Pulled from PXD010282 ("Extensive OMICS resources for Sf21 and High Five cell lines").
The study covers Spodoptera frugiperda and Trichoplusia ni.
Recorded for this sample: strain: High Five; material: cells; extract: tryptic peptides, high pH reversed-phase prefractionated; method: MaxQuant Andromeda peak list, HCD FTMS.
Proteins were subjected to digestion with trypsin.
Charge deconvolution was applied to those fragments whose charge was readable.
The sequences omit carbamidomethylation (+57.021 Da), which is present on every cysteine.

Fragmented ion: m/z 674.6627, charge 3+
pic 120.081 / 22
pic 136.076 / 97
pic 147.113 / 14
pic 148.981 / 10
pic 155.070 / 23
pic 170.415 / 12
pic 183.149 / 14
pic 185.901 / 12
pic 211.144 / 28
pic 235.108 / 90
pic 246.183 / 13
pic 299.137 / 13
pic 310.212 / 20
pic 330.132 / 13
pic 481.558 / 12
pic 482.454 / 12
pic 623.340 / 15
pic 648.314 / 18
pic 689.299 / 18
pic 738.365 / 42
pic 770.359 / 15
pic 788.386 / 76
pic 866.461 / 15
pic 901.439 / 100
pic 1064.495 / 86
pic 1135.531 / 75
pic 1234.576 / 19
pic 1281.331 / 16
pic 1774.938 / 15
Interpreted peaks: y1 +K at 147.11; y2 +V at 246.18; y5 +VDY at 623.34; y6 +D at 738.37; y7 +Y at 901.44; y8 +Y at 1064.50; y9 +A at 1135.53; y10 +V at 1234.58; b7 at 788.39; b7-H2O at 770.36; a2 at 235.11; internal PL-CO at 183.15; internal PL at 211.14; internal PLV at 310.21; internal DVD at 330.13; imm F at 120.08; imm Y at 136.08
Rank 1: DFTDPLVVAYYDVDYVK
Assignment confidence: 99%
Calculated monoisotopic mass: 2020.9670 Da; Mass error: -0.3 ppm; Intensity explained: 81%; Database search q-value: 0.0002; Order taken from the database: D1-V7, V13-Y15